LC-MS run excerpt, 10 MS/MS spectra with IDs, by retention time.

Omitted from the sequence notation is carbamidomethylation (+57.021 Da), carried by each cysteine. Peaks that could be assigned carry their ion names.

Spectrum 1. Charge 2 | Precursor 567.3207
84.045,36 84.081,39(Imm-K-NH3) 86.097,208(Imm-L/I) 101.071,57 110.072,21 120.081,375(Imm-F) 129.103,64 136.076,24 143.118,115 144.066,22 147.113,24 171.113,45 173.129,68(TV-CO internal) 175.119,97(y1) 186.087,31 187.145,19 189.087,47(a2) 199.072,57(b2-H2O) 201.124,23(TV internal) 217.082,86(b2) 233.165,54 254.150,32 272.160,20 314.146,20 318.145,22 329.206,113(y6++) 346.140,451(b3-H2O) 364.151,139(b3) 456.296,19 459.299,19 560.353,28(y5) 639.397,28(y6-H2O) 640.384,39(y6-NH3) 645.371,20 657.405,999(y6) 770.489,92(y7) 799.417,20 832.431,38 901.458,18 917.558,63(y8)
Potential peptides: {"DTFIPTVGKR": "99%"}
Mods: none | Bond coverage: 5 of 9 | Neutral mass: 1132.627 Da

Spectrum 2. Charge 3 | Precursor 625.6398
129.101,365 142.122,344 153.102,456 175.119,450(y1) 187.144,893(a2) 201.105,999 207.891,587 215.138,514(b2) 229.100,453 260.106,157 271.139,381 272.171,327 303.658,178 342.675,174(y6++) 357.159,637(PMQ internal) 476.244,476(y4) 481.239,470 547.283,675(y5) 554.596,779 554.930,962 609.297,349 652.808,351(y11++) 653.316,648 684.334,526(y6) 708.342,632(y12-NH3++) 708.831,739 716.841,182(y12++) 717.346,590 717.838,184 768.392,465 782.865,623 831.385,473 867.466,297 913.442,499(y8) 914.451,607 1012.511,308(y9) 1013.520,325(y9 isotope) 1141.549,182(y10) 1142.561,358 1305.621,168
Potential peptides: {"LTPMQYEVTQHAATER": "99%"}
Mods: none | Bond coverage: 10 of 15 | Neutral mass: 1873.898 Da

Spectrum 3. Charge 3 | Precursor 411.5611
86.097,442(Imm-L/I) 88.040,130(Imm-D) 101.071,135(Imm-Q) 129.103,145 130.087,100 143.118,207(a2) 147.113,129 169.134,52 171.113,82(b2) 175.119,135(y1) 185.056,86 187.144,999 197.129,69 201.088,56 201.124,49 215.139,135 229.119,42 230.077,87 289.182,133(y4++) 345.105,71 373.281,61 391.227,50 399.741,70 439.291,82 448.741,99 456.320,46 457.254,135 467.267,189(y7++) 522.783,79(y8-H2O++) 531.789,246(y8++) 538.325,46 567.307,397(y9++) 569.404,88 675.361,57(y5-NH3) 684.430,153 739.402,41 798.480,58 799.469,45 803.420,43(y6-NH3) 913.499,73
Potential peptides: {"VAELQDFVRR": "99%"}
Mods: none | Bond coverage: 5 of 9 | Neutral mass: 1231.661 Da

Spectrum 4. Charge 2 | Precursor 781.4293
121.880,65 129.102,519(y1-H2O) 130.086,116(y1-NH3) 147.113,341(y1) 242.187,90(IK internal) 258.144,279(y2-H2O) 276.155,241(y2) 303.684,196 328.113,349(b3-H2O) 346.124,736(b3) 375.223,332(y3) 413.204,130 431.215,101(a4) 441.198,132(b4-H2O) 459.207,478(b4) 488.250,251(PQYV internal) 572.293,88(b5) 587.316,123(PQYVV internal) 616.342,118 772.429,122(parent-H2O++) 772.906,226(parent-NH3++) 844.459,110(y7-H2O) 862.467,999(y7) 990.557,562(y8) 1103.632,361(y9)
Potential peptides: {"ESEIIKPQYVVEK": "99%"}
Mods: none | Bond coverage: 7 of 12 | Neutral mass: 1560.844 Da

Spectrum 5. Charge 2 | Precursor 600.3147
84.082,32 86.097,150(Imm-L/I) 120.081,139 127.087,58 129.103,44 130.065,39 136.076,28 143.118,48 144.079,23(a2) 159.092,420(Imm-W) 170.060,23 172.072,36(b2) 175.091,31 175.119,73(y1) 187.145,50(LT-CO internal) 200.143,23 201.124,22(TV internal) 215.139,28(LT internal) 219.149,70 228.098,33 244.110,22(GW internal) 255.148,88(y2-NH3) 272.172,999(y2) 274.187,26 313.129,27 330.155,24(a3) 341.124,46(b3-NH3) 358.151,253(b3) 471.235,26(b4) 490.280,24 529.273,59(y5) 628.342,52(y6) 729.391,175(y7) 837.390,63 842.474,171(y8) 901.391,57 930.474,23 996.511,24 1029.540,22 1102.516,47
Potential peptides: {"NGWLTVAADPR": "99%"}
Mods: none | Bond coverage: 7 of 10 | Neutral mass: 1198.615 Da

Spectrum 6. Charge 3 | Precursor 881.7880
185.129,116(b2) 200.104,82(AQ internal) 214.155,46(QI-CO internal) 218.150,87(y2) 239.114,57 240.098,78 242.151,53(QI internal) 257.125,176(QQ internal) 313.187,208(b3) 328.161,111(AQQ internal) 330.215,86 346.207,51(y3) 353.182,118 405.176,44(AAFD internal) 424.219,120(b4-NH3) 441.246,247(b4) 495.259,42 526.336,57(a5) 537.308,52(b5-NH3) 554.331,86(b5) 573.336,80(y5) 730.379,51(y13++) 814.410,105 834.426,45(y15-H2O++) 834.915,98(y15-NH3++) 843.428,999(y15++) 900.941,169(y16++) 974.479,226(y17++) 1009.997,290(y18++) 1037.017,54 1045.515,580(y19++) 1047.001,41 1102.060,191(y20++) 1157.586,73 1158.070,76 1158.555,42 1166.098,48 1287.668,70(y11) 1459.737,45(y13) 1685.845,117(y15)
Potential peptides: {"LAQQIAAFDPETATQVDRDNLQAK": "99%"}
Mods: none | Bond coverage: 13 of 23 | Neutral mass: 2642.342 Da

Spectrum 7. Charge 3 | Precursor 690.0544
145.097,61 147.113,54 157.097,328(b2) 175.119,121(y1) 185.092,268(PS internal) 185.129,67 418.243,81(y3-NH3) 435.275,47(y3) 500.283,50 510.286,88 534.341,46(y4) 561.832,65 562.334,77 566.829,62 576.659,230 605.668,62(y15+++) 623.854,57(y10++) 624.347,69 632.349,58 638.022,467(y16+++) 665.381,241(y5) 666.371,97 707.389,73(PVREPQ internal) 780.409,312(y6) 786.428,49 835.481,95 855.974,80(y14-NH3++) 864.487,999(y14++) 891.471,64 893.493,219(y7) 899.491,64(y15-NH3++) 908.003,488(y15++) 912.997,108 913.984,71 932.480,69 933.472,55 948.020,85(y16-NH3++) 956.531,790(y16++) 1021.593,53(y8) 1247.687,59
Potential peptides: {"GVPSPVREPQKIDMVIFR": "99%"}
Mods: none | Bond coverage: 11 of 17 | Neutral mass: 2067.141 Da

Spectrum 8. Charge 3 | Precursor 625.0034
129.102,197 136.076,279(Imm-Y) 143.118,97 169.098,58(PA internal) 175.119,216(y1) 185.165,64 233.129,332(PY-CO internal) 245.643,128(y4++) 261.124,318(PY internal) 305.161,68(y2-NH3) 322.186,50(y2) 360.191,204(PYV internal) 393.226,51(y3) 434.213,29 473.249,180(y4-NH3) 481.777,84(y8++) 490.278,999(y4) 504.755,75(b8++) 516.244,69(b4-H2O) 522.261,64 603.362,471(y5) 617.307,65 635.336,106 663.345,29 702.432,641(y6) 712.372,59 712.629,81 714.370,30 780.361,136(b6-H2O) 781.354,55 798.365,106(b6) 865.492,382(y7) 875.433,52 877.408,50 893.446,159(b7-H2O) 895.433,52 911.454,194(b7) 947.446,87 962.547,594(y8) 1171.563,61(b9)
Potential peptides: {"EFKETYLPYVLPAFR": "99%"}
Mods: none | Bond coverage: 9 of 14 | Neutral mass: 1871.988 Da

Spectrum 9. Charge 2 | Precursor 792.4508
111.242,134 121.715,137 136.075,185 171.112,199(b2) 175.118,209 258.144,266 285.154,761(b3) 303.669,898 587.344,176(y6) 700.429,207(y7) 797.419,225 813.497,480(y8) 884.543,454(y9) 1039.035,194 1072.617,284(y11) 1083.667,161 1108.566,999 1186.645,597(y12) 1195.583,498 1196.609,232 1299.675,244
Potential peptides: {"LGNINGMAILAQALGK": "90%"}
Mods: none | Bond coverage: 8 of 15 | Neutral mass: 1582.887 Da

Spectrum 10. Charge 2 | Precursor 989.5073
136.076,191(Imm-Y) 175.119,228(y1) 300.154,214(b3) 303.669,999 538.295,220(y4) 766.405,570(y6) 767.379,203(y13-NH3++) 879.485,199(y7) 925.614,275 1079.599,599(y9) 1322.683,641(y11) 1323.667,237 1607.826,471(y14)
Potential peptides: {"ADIAGDINESLIVELYSR": "90%"}
Mods: none | Bond coverage: 8 of 17 | Neutral mass: 1977.000 Da

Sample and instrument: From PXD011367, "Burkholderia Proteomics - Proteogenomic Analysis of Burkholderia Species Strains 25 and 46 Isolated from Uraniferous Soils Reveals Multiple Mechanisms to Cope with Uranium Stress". organism=Burkholderia sp. H5.7(2011). Sample details: strain: SRS-46; genome: SAMN08567954; material: cells; treatment: untreated (no uranium); dose: 0 µM uranium; time: 1 day; medium: 4 M medium with 0.04% yeast extract. Peptides were produced with trypsin as the protease. Note that the instrument was Q Exactive.